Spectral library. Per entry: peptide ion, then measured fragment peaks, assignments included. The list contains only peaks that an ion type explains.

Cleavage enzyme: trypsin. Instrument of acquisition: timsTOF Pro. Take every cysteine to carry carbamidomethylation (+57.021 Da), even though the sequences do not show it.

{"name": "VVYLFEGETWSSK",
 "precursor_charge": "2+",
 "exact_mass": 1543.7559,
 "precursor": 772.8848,
 "peak_list": {"362.206": [293, "b(3)"], "475.289": [167, "b(4)"], "608.304": [216, "y(5)"], "723.354": [209, "y(12)^2+"], "737.344": [83, "y(6)"], "794.363": [405, "y(7)"], "905.398": [107, "y(8)-18"], "923.405": [406, "y(8)"], "1070.474": [997, "y(9)"], "1183.560": [388, "y(10)"], "1346.625": [999, "y(11)"]}}
Probability: 99%

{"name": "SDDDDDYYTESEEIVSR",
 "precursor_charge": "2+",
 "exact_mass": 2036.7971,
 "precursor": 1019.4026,
 "peak_list": {"262.154": [31, "y(2)"], "361.219": [37, "y(3)"], "415.107": [11, "b(4)-18"], "433.117": [35, "b(4)"], "461.116": [31, "internal DDDD"], "474.302": [58, "y(4)"], "530.134": [19, "b(5)-18"], "548.143": [65, "b(5)"], "603.345": [95, "y(5)"], "645.164": [99, "b(6)-18"], "663.170": [162, "b(6)"], "732.387": [67, "y(6)"], "798.240": [66, "a(7)"], "808.221": [123, "b(7)-18"], "819.416": [236, "y(7)"], "826.234": [167, "b(7)"], "930.452": [12, "y(8)-18"], "948.463": [177, "y(8)"], "961.306": [16, "a(8)"], "962.310": [19, "a(8) M+1"], "971.283": [69, "b(8)-18"], "989.296": [126, "b(8)"], "1049.509": [335, "y(9)"], "1072.333": [17, "b(9)-18"], "1090.344": [19, "b(9)"], "1201.383": [24, "b(10)-18"], "1212.571": [243, "y(10)"], "1219.385": [47, "b(10)"], "1375.637": [38, "y(11)"], "1490.657": [29, "y(12)"], "2037.797": [999, "prec"]}}
Probability: 99%

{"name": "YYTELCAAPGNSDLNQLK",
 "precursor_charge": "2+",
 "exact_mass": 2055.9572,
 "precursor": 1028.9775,
 "peak_list": {"394.159": [22, "internal YTE"], "428.182": [36, "b(3)"], "502.295": [29, "y(4)"], "539.213": [39, "b(4)-18"], "557.224": [57, "b(4)"], "615.378": [40, "y(5)"], "642.310": [54, "a(5)"], "652.304": [40, "b(5)-18"], "670.310": [92, "b(5)"], "830.330": [41, "b(6)"], "901.374": [119, "b(7)"], "944.422": [60, "a(8)"], "954.404": [57, "b(8)-18"], "972.410": [220, "b(8)"], "988.506": [19, "y(9)"], "1068.533": [42, "y(10)-17"], "1085.556": [722, "y(10)"], "1156.591": [125, "y(11)"], "1227.638": [43, "y(12)"], "1387.663": [54, "y(13)"], "1730.842": [93, "y(16)"], "2056.955": [999, "prec"]}}
Probability: 99%